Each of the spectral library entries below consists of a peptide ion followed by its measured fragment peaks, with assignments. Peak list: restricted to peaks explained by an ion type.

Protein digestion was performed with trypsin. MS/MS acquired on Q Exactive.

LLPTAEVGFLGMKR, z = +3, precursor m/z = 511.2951
143.1178 208 internal LG-CO
171.1128 534 internal LG
173.0923 222 internal TA
175.1189 465 y1
199.1079 140 internal PT
199.1805 999 a2
201.0868 81 internal AE
227.1752 39 b2
399.1882 88 internal PTAE
491.2762 755 y4
604.3621 147 y5
604.8256 40 y11²⁺
808.4478 908 y7
907.5139 314 y8
1036.5645 188 y9
1107.5948 336 y10
How sure: 99%

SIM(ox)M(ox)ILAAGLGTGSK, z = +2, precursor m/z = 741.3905
147.1126 137 y1
173.1285 398 a2
185.1282 75 internal LA
201.1233 232 b2
295.0779 421 internal M(ox)M(ox)
348.1585 355 b3
408.1620 209 internal IM(ox)M(ox)
449.2353 299 y5
495.1935 157 b4
619.3414 409 y7
690.3782 437 y8
761.4149 820 y9
874.4979 999 y10
987.5841 333 y11
1134.6224 122 y12
How sure: 99%

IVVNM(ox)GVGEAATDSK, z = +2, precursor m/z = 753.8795
145.0970 59 internal AT-CO
147.1129 192 y1
173.0925 25 internal AT
185.1652 935 a2
213.1600 999 b2
234.1448 899 y2
262.0854 262 internal NM(ox)
349.1710 428 y3
418.1761 88 internal VNM(ox)G
450.2180 92 y4
521.2566 50 y5
592.2929 265 y6
760.3420 139 y8-H2O
778.3577 802 y8
877.4257 53 y9
934.4518 630 y10
1081.4867 24 y11
1195.5219 109 y12
1230.6008 59 y13-CH4SO
How sure: 99%